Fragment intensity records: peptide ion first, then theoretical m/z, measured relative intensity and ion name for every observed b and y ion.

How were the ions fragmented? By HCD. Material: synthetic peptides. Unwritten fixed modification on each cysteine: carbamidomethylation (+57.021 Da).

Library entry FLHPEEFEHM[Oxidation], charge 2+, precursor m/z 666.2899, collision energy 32
166.053 15 y1
261.160 2 b2
303.112 34 y2
398.219 100 b3
432.155 5 y3
467.684 11 y7++
536.214 30 y8++
579.223 6 y4
583.767 3 b9++
708.266 6 y5
753.357 4 b6
837.308 6 y6
900.425 5 b7
934.361 67 y7
1029.468 17 b8
1071.420 4 y8

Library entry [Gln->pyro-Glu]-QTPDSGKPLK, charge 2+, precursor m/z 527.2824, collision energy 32
147.113 12 y1
213.087 19 b2
260.197 2 y2
315.203 3 y6++
357.250 19 y3
421.243 100 y8++
425.167 2 b4
471.766 1 y9++
485.345 1 y4
512.199 1 b5
542.366 8 y5
629.398 18 y6
744.425 16 y7
794.368 1 b8
841.478 7 y8
907.452 3 b9

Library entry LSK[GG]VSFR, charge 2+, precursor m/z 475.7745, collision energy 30
175.119 14 y1
201.123 14 b2
322.187 11 y2
375.716 34 y5++
409.219 65 y3
419.233 55 y6++
443.261 11 b3
508.288 100 y4
542.330 4 b4
750.426 61 y5
837.458 100 y6

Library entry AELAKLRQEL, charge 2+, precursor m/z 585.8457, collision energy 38
132.102 4 y1
201.087 79 b2
314.171 24 b3
389.203 2 y3
391.748 2 b7++
393.745 12 y6++
429.264 14 y7++
455.777 2 b8++
485.806 11 y8++
520.298 2 b9++
545.304 26 y4
550.327 3 y9++
626.387 2 b6
658.388 56 y5
782.488 2 b7
786.483 62 y6
857.520 100 y7
970.604 44 y8
1099.647 4 y9

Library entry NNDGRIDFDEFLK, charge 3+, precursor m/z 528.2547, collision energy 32
147.113 56 y1
229.093 15 b2
260.197 37 y2
326.171 3 y5++
344.120 2 b3
399.705 7 y6++
407.265 30 y3
536.308 49 y4
591.811 5 y9++
620.322 100 y10++
651.335 62 y5
677.836 96 y11++
718.826 6 b12++
734.857 52 y12++
785.354 3 b7
798.403 36 y6
913.430 14 y7
1026.514 3 y8
1047.449 1 b9
1176.492 2 b10

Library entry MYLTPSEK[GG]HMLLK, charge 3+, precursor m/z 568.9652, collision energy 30
147.113 9 y1
187.144 7 y3++
260.197 8 y2
295.111 19 b2
373.281 3 y3
408.195 4 b3
442.263 1 y6++
504.321 2 y4
509.243 2 b4
550.300 8 y8++
598.826 100 y9++
641.380 4 y5
649.350 38 y10++
693.328 1 b6
705.892 17 y11++
787.424 10 y12++
883.518 3 y6
1012.561 3 y7
1099.593 5 y8
1196.646 15 y9
1297.693 3 y10

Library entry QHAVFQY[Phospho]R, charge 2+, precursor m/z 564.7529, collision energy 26
175.119 8 y1
266.125 18 b2
337.162 11 b3
418.149 9 y2
436.230 4 b4
500.724 24 y7++
546.207 24 y3
583.299 1 b5
693.276 100 y4
792.344 53 y5
863.381 91 y6
1000.440 1 y7

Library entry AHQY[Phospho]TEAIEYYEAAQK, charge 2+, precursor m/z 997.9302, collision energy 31
147.113 16 y1
209.103 100 b2
275.171 24 y2
337.162 40 b3
346.208 29 y3
417.246 36 y4
546.288 17 y5
562.226 15 b9++
580.192 26 b4
643.758 4 b10++
681.239 7 b5
709.352 23 y6
725.290 7 b11++
810.282 25 b6
872.415 30 y7
881.319 31 b7
962.412 32 y15++
994.403 34 b8
1001.457 39 y8
1114.542 23 y9
1123.446 50 b9
1185.579 18 y10
1286.509 32 b10
1314.621 16 y11
1415.669 25 y12
1578.615 8 b12
1658.699 7 y13

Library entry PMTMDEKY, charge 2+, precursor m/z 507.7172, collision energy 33
182.081 52 y1
229.101 94 b2
310.176 88 y2
330.148 60 b3
417.180 5 b7++
439.219 50 y3
461.189 8 b4
554.246 33 y4
576.216 59 b5
685.286 30 y5
705.258 12 b6
786.334 100 y6
833.353 12 b7
917.374 65 y7

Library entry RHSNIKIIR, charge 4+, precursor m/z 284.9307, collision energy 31
147.587 32 b2++
175.119 88 y1
191.103 10 b3++
201.147 2 y3++
248.125 39 b4++
288.203 100 y2
294.167 27 b2
304.667 4 b5++
381.199 11 b3
401.287 61 y3
495.242 69 b4
529.382 20 y4
608.326 6 b5
642.466 4 y5

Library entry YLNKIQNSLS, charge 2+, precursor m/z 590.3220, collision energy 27
106.050 16 y1
219.134 34 y2
277.155 61 b2
306.166 6 y3
391.198 15 b3
420.209 5 y4
437.743 20 b7++
481.259 75 b8++
519.293 17 b4
537.801 17 b9++
548.267 8 y5
632.377 33 b5
661.352 6 y6
760.435 37 b6
789.446 13 y7
874.478 34 b7
903.489 100 y8
961.510 94 b8
1016.573 16 y9
1074.594 8 b9